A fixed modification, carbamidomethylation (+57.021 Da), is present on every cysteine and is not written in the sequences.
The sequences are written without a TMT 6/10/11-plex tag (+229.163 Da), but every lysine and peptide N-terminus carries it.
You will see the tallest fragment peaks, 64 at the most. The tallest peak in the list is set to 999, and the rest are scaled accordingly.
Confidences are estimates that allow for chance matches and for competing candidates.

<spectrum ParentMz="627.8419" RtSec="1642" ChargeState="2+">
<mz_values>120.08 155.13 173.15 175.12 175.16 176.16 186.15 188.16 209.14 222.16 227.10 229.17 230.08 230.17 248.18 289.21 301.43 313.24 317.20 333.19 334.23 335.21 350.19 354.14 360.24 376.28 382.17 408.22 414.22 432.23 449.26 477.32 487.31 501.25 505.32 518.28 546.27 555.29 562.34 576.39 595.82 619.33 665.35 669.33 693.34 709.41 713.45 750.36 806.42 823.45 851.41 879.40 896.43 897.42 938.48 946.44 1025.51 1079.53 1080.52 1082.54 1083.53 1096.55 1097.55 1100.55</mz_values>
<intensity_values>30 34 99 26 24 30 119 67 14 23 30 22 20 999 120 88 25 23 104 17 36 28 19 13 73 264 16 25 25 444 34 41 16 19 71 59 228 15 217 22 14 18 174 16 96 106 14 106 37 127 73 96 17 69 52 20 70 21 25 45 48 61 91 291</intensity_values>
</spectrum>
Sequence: SDNFGEK
Assignment confidence: 99%
Modifications: only the fixed ones | Chemical formula: C49[13C]8H89N11[15N]2O18 | Monoisotopic mass: 1253.6658 Da | Precursor mass error: +2.8 ppm | Intensity explained: 65% | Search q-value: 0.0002 | Taxon: Mus musculus | Residues the ladder does not order: none
Identified fragments: F immonium = 120.08; int DN = 230.08; whole tag = 230.17; a1 = 289.21; b1 = 317.20; y1 = 376.28; b2-H2O = 414.22; b2 = 432.23; y2-H2O = 487.31; y2 = 505.32; a3 = 518.28; b3 = 546.27; y3 = 562.34; p-NH3++ = 619.33; a4 = 665.35; b4 = 693.34; y4 = 709.41; b5 = 750.36; y5-NH3 = 806.42; y5 = 823.45; a6 = 851.41; b6 = 879.40; y6 = 938.48

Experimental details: Taxon: Mus musculus. Sample conditions: run type: fraction series; material: hippocampus; time: 12 months of age; extract: RIPA-insoluble fraction (8 M urea, 2% SDS); tmt mix: wild type and N40K transgenic; fraction: 33. enzyme=trypsin. Instrument: Q Exactive HF, HCD.